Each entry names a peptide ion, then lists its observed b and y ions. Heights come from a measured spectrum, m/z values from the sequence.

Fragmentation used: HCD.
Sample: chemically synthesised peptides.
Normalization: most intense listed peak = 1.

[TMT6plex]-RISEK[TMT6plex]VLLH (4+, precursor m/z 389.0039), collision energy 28
156.077/0.67 [y1]
193.639/0.02 [b1^2]
269.161/0.04 [y2]
358.234/0.06 [b5^3]
391.257/0.35 [b6^3]
419.789/0.02 [y5^2]
428.952/1.00 [b7^3]
466.646/0.97 [b8^3]
481.313/0.01 [y4]
484.311/0.02 [y6^2]
527.827/0.02 [y7^2]
536.848/0.03 [b5^2]
586.387/0.15 [b3]
642.924/0.25 [b7^2]

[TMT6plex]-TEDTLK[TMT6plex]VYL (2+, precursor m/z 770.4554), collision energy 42
295.165/0.05 [y2]
331.218/0.41 [b1]
460.260/0.28 [b2]
573.842/0.66 [b6^2]
575.287/1.00 [b3]
623.376/0.18 [b7^2]
676.335/0.45 [b4]
704.908/0.06 [b8^2]
751.492/0.15 [y4]
789.419/0.31 [b5]
864.576/0.05 [y5]
965.623/0.10 [y6]
1080.650/0.03 [y7]
1209.693/0.03 [y8]

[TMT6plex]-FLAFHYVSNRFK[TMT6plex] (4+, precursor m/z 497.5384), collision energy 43
340.226/0.02 [y3^2]
376.276/0.28 [y1]
377.239/0.51 [b1]
397.248/0.02 [y4^2]
423.247/0.10 [b5^2]
427.242/0.06 [y8^3]
440.764/0.12 [y5^2]
490.323/0.82 [b2]
504.779/0.02 [b6^2]
523.344/0.17 [y2]
554.313/0.02 [b7^2]
561.360/1.00 [b3]
571.830/0.67 [y7^2]
640.359/0.10 [y8^2]
708.428/0.36 [b4]
713.893/0.02 [y9^2]
749.412/0.01 [y10^2]
845.487/0.02 [b5]
880.520/0.02 [y5]
979.589/0.02 [y6]
1142.652/0.02 [y7]

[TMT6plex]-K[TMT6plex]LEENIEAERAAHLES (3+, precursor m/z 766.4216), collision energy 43
106.050/0.07 [y1]
294.218/0.34 [b1^2]
350.760/0.21 [b2^2]
415.281/0.62 [b3^2]
479.802/0.55 [b4^2]
485.235/0.14 [y4]
536.824/1.00 [b5^2]
587.428/0.25 [b1]
593.366/0.30 [b6^2]
657.887/0.60 [b7^2]
693.406/0.24 [b8^2]
700.512/0.07 [b2]
757.927/0.22 [b9^2]
783.411/0.14 [y7]
829.555/0.05 [b3]
835.978/0.10 [b10^2]
871.496/0.09 [b11^2]
907.015/0.07 [b12^2]
958.597/0.09 [b4]
975.544/0.10 [b13^2]
983.490/0.14 [y9]
1072.640/0.19 [b5]
1112.533/0.14 [y10]
1225.617/0.05 [y11]
1314.767/0.06 [b7]
1339.660/0.06 [y12]

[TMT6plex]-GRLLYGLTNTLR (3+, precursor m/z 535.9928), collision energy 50
175.119/1.00 [y1]
222.150/0.40 [b2^2]
278.692/0.04 [b3^2]
287.192/0.12 [b1]
288.203/0.13 [y2]
335.234/0.04 [b4^2]
359.216/0.02 [y6^2]
389.251/0.06 [y3]
416.766/0.05 [b5^2]
443.293/0.06 [b2]
445.276/0.30 [b6^2]
501.819/0.08 [b7^2]
503.294/0.08 [y4]
552.342/0.06 [b8^2]
556.377/0.02 [b3]
604.341/0.12 [y5]
609.364/0.06 [b9^2]
717.425/0.05 [y6]
774.447/0.14 [y7]
889.546/0.11 [b6]
937.510/0.07 [y8]
1050.594/0.03 [y9]
1163.678/0.03 [y10]

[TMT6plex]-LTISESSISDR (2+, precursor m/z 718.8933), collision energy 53
175.119/1.00 [y1]
290.146/0.07 [y2]
343.254/0.57 [b1]
377.178/0.08 [y3]
444.302/0.49 [b2]
490.262/0.03 [y4]
557.386/0.18 [b3]
577.294/0.02 [y5]
644.418/0.14 [b4]
664.326/0.04 [y6]
773.461/0.06 [b5]
860.493/0.03 [b6]
880.401/0.01 [y8]

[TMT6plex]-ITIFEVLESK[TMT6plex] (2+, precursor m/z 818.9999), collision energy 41
343.254/0.83 [b1]
376.276/0.35 [y1]
444.302/1.00 [b2]
463.308/0.64 [y2]
557.386/0.47 [b3]
592.350/0.33 [y3]
704.454/0.31 [b4]
705.434/0.36 [y4]
804.503/0.18 [y5]
833.497/0.60 [b5]
932.565/0.24 [b6]
933.545/0.17 [y6]
1045.650/0.09 [b7]
1080.614/0.16 [y7]
1174.692/0.06 [b8]
1193.698/0.04 [y8]
1261.724/0.01 [b9]
1294.746/0.08 [y9]

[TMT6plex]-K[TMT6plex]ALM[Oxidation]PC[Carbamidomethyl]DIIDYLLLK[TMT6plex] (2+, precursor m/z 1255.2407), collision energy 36
376.276/1.00 [y1]
489.360/0.65 [y2]
587.428/0.65 [b1]
602.444/0.51 [y3]
645.851/0.19 [b7^2]
658.465/0.47 [b2]
702.393/0.16 [b8^2]
715.528/0.20 [y4]
771.549/0.73 [b3]
816.449/0.56 [b10^2]
878.591/0.86 [y5]
897.980/0.13 [b11^2]
918.585/0.32 [b4]
954.522/0.11 [b12^2]
993.618/0.24 [y6]
1011.064/0.09 [b13^2]
1219.786/0.31 [y8]
1290.695/0.15 [b7]
1334.813/0.08 [y9]
1591.897/0.41 [y11]

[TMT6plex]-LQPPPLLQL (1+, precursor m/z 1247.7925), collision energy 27
343.254/0.03 [b1]
471.313/0.32 [b2]
568.366/0.08 [b3]
583.381/0.02 [y5]
665.418/0.02 [b4]
680.434/0.08 [y6]
777.487/1.00 [y7]
875.555/0.05 [b6]
905.545/0.04 [y8]
988.639/0.10 [b7]
1116.698/0.07 [b8]

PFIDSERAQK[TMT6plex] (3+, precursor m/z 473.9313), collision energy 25
245.128/0.21 [b2]
358.213/0.02 [b3]
366.240/0.02 [y4^2]
376.276/0.01 [y1]
430.761/0.01 [y5^2]
474.277/1.00 [y6^2]
531.791/0.35 [y7^2]
588.333/0.92 [y8^2]
661.867/0.59 [y9^2]

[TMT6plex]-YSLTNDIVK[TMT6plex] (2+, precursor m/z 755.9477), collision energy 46
376.276/0.70 [y1]
393.234/0.90 [b1]
475.344/0.34 [y2]
480.266/1.00 [b2]
588.428/0.19 [y3]
593.350/0.33 [b3]
694.397/0.17 [b4]
703.455/0.05 [y4]
808.440/0.12 [b5]
817.498/0.02 [y5]
918.546/0.02 [y6]
923.467/0.63 [b6]
1031.630/0.01 [y7]
1036.551/0.03 [b7]

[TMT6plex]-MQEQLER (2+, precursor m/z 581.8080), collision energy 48
175.119/1.00 [y1]
304.162/0.09 [y2]
361.211/0.52 [b1]
417.246/0.08 [y3]
489.269/0.49 [b2]
545.304/0.14 [y4]
618.312/0.47 [b3]
674.347/0.07 [y5]
746.370/0.27 [b4]
802.405/0.05 [y6]
859.455/0.02 [b5]